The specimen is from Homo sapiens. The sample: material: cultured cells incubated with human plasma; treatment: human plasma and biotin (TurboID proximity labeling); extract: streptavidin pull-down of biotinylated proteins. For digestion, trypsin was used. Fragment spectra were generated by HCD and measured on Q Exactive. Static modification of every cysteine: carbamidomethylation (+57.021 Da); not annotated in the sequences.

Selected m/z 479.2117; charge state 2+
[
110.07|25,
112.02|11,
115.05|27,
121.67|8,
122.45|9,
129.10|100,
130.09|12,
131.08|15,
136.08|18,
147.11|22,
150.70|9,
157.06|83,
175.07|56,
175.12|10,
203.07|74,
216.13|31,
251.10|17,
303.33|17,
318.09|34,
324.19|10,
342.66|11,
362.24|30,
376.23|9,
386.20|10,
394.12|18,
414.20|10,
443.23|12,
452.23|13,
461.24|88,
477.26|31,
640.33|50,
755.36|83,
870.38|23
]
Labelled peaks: y1-H2O = 129.10, y1-NH3 = 130.09, Y immonium = 136.08, y1 = 147.11, a2 = 175.07, b2 = 203.07, int. SK = 216.13, b3 = 318.09, y3 = 362.24, int. DDY = 394.12, y4 = 477.26, y5 = 640.33, y6 = 755.36, y7 = 870.38
Matches:
1. SDDYDSKK [0.99]
Chemical formula: C39H60N10O18
Mass error: +0.1 ppm
Intensity explained: 60%
Bond coverage: 6 of 7
Organism: Homo sapiens
Stretches of unproven order: S6-K7